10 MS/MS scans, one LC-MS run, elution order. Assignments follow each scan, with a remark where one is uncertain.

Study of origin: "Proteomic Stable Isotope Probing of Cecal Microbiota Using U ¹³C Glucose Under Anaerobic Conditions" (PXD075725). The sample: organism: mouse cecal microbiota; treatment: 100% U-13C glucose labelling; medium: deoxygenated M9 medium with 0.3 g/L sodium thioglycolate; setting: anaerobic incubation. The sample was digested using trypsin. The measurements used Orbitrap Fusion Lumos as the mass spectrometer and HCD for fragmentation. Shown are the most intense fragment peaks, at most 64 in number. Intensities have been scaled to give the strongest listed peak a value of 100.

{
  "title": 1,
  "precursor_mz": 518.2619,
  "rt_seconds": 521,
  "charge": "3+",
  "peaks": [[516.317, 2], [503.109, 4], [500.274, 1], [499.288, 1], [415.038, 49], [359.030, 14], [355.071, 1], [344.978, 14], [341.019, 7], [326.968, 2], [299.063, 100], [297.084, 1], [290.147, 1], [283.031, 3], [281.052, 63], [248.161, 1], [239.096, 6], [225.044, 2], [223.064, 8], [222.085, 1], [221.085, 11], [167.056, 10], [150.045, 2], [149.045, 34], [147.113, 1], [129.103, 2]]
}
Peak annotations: nothing assigned
Top hit: no confident match

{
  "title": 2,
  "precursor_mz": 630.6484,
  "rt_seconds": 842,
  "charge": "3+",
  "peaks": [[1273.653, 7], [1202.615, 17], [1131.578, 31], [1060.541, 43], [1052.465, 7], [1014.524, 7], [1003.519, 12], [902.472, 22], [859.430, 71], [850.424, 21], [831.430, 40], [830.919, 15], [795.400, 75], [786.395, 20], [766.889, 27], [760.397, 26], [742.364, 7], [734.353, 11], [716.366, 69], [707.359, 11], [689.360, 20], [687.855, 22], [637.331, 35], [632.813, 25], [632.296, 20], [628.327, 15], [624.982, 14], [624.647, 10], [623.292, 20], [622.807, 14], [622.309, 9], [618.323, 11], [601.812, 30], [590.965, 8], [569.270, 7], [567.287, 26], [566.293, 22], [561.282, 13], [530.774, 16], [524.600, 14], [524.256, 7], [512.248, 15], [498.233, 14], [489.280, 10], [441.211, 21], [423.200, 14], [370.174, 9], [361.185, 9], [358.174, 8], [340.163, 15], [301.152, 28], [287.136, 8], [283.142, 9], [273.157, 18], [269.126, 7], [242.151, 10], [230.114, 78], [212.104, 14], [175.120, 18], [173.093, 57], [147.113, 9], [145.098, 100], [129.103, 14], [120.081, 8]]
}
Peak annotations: y9 1060.541, y10 1131.578, y7 902.472, y10++ 566.293, y9++ 530.774, y8 1003.519, y1 147.113
Top hit: TGLTQEEAGTRLEHYGK, 70%

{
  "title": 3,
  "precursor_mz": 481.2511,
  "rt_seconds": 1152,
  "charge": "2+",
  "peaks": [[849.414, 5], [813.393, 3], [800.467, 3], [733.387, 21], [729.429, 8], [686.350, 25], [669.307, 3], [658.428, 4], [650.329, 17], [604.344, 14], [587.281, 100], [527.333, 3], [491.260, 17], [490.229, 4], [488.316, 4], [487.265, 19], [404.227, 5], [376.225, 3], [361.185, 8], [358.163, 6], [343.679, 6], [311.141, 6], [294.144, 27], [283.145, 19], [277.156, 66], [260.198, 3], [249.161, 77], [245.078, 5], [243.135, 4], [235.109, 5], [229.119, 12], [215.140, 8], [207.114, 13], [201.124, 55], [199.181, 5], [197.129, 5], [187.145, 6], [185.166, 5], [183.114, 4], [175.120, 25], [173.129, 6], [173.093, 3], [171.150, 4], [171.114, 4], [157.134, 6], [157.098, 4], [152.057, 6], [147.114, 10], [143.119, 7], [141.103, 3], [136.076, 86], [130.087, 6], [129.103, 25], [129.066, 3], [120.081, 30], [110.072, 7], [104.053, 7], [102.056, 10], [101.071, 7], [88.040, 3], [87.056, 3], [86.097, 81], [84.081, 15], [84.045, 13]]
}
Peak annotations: imm. L/I 86.097, a2 201.124, y1 175.120, y7 733.387, y5 491.260, y6 604.344, imm. E-H2O 84.045, b2 229.119, imm. E 102.056, b3 358.163, y4 404.227, a1 88.040
Top hit: DIELSSAAR, 80%

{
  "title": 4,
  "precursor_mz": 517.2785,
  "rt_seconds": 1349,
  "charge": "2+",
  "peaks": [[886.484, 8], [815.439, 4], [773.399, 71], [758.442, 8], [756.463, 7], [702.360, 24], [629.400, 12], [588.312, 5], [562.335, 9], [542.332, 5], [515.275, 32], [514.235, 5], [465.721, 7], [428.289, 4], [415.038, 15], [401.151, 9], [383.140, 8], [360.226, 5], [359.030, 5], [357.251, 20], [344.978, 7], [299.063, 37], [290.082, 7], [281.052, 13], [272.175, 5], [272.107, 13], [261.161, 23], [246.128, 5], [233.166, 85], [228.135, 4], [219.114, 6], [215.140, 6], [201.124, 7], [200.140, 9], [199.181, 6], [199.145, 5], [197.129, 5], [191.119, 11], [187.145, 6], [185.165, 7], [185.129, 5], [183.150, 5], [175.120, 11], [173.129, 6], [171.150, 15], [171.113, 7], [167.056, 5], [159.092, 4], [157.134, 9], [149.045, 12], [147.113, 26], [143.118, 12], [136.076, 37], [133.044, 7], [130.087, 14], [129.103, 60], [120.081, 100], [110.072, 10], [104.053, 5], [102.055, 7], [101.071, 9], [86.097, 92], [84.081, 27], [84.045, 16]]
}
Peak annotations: nothing assigned
Top hit: no reliable match

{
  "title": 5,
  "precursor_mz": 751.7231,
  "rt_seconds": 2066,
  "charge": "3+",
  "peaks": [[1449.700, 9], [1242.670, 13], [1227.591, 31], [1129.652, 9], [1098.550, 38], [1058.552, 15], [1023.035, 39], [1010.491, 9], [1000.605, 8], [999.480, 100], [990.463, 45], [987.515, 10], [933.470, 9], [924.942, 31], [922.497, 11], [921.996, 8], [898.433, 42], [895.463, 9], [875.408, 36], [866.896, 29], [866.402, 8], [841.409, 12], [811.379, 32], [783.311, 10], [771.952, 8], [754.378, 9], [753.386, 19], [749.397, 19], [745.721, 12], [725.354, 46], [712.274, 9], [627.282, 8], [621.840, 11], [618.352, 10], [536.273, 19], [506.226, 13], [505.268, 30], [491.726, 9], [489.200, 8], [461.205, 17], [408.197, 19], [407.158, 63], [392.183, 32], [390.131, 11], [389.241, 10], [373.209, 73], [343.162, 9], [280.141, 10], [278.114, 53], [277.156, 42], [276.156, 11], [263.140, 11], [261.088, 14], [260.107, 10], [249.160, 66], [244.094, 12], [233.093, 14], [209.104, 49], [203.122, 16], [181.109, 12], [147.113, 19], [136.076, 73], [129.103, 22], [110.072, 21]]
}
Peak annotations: nothing assigned
Top hit: no reliable match

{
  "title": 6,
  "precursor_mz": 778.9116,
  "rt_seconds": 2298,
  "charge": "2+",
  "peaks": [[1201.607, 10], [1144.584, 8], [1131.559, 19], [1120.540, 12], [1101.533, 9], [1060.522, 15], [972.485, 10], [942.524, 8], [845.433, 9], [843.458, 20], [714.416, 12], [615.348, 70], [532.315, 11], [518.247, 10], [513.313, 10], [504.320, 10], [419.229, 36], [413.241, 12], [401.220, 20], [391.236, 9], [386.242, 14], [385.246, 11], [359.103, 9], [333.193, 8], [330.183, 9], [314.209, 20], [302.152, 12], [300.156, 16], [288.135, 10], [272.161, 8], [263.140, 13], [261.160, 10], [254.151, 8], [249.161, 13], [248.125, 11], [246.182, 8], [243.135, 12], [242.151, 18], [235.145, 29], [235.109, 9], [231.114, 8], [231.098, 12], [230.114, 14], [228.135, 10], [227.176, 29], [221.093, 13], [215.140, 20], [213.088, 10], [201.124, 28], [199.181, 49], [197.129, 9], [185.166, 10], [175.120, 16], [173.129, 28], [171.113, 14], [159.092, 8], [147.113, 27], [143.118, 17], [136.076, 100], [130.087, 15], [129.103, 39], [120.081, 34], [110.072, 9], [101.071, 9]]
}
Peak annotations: a2 199.181, y1-H2O 129.103, b2 227.176, y1 147.113, y1-NH3 130.087, b4 413.241, a4 385.246, y10 1201.607, imm. H 110.072, y9 1144.584
Top hit: LLEGLKMMDLEHK, 50%

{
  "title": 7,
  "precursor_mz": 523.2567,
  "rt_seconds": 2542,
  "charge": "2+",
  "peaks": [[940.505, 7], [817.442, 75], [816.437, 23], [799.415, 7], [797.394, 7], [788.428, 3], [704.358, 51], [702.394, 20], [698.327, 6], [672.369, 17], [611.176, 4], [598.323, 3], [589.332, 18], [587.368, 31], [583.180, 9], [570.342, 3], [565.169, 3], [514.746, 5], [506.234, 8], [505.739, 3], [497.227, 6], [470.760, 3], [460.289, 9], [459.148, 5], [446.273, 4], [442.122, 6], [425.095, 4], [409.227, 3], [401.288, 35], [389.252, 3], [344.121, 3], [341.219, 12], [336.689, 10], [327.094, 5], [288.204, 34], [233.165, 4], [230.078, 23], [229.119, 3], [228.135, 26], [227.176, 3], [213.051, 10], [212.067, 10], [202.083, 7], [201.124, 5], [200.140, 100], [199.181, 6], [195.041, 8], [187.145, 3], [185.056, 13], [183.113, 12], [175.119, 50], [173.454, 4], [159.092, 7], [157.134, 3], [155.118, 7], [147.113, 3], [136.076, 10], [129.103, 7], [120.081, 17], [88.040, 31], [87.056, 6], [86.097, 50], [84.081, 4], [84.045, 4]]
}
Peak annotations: y1 175.119, imm. L/I 86.097, y3 401.288, y2 288.204, y4 587.368, a1 88.040, y6 816.437, b2 230.078, y5 702.394, b2-H2O 212.067, b2-NH3 213.051, a2 202.083, imm. W 159.092, y6-NH3 799.415, imm. N 87.056, b4-NH3 442.122, internal-LI-CO 199.181, b4 459.148, b3-NH3 327.094, prec-NH3++ 514.746, y4-NH3 570.342, internal-LI 227.176, b3 344.121
Top hit: DNNDWLIR, 95%
Apparently also in the isolation window: NLLDEATLR [z=2] - b2 228.135, b3 341.219, y3 389.252, y4 460.289, y5 589.332, y6 704.358, y7 817.442

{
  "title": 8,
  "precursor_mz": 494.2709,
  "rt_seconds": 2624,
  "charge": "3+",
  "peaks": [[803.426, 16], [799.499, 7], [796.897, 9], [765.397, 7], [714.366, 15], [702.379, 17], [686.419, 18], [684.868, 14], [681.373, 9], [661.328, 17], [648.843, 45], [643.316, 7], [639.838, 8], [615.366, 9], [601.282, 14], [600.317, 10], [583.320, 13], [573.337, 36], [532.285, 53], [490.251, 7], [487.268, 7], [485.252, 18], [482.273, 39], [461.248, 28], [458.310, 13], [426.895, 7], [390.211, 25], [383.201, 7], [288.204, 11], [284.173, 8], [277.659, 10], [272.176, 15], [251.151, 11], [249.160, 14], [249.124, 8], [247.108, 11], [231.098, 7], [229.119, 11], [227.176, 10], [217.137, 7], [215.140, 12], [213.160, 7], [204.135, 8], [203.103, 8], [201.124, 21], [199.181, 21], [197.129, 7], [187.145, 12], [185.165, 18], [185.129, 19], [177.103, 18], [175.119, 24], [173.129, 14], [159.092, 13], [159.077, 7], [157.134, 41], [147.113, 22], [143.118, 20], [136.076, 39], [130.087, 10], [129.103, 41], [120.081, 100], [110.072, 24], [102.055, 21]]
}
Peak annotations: nothing assigned
Top hit: not identified

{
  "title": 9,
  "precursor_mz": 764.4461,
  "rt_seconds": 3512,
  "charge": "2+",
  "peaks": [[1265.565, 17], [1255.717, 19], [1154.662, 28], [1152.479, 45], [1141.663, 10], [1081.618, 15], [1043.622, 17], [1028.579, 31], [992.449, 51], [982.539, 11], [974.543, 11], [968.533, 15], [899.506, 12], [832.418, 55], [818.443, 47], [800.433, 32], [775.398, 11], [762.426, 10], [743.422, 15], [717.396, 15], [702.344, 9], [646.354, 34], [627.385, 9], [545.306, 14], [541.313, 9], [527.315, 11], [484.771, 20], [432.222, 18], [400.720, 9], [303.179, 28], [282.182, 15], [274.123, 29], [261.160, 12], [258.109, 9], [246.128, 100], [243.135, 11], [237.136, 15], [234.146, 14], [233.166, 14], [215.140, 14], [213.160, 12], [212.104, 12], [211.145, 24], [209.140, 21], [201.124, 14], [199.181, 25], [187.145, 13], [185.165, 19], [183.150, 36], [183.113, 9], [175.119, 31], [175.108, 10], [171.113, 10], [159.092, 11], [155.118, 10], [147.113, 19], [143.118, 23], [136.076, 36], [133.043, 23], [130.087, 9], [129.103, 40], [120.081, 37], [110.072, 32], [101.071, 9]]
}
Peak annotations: nothing assigned
Top hit: not identified

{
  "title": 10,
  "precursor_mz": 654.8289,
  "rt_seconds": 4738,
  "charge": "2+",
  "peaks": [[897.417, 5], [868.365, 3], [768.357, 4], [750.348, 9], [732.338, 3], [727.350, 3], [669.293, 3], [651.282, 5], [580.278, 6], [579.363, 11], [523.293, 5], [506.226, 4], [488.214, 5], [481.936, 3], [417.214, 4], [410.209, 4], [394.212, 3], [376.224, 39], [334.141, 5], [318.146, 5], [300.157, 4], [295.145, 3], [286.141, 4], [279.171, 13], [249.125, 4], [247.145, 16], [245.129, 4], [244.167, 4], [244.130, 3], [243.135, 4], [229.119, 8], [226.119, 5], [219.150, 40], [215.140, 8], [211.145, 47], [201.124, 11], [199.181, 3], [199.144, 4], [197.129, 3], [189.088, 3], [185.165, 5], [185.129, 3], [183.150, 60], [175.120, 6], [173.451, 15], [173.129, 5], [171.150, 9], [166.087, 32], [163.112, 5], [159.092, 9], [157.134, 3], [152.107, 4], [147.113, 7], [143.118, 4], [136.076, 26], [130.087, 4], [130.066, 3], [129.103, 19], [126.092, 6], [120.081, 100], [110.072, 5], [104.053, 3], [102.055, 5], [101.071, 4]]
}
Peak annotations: imm. F 120.081, internal-PL-CO 183.150, internal-PL 211.145, a2 219.150, y3 376.224, y1 166.087, imm. Y 136.076, b2 247.145, y2 279.171, b5-H2O 580.278, y4 523.293, b7-H2O 768.357, b3 410.209, internal-FP 245.129, internal-TF 249.125, internal-ST 189.088
Top hit: FVYSTSTFPLF, 95%